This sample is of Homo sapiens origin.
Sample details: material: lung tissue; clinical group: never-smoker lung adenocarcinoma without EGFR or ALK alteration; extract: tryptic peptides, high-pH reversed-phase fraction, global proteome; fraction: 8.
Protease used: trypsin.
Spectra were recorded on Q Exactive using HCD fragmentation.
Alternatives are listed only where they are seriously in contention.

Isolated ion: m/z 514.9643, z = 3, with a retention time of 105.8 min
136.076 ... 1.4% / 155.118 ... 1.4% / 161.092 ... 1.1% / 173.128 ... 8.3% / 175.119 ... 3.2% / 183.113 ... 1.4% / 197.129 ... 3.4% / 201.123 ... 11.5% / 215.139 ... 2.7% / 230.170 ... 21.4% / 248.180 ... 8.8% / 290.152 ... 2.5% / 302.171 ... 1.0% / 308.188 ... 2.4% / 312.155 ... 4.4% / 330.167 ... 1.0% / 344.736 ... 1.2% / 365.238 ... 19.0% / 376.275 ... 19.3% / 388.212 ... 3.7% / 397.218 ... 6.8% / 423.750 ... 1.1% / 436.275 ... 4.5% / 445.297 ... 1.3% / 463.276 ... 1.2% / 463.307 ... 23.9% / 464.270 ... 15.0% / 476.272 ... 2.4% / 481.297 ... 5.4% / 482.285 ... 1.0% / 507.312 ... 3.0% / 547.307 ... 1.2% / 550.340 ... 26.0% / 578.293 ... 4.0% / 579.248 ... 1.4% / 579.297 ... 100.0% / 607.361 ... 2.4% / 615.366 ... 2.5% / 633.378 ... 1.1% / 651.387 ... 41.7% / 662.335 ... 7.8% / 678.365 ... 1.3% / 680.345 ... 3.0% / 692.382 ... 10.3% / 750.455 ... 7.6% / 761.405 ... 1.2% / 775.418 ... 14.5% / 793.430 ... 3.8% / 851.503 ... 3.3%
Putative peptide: (tmt)-YADITVTSSK(tmt)
Match confidence: very strong
Not ruled out: none
PTMs: a TMT 6/10/11-plex tag on the N-terminus and a TMT 6/10/11-plex tag on K10
Formula: C63[13C]8H117N13[15N]2O22
Matched intensity: 83%
Backbone bonds with an ion: 8 of 9
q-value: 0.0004
Precursor neutral mass: 1541.871 Da
Annotation: 376.28: y1+; 463.31: y2+; 550.34: y3+; 651.39: y4+; 750.46: y5+; 851.50: y6+; 464.27: b2+; 579.30: b3+; 692.38: b4+; 793.43: b5+; 445.30: y2-H2O+; 633.38: y4-H2O+; 775.42: b5-H2O+; 365.24: a1+; 436.28: a2+; 173.13: int TV-CO; 183.11: int TV-H2O; 197.13: int IT-H2O; 201.12: int TV; 215.14: int IT; 302.17: int TVT; 312.16: int DIT-H2O; 330.17: int DIT; 136.08: imm(Y); 230.17: intact tag